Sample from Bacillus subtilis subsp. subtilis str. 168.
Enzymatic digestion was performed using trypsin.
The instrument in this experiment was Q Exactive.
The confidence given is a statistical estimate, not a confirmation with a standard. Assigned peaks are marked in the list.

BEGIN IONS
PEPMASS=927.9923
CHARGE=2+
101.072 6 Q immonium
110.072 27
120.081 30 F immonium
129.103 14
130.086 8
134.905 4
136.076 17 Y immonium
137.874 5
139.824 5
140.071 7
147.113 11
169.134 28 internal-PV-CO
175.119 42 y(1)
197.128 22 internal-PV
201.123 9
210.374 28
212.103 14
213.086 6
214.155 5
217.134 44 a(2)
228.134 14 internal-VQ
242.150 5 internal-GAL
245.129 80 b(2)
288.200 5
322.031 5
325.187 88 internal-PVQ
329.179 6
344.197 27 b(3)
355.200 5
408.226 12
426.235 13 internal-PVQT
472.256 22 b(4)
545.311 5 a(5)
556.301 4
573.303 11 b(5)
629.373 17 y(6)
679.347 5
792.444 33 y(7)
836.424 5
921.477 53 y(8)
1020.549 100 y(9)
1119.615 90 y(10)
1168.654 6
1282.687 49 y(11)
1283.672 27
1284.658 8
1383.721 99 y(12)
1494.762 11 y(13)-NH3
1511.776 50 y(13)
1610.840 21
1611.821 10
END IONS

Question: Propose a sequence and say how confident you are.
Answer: FPVQTYVVEYNGALVR [99%]

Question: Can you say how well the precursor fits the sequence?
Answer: By calculation the m/z is 927.9911, which means an error of +1.3 ppm.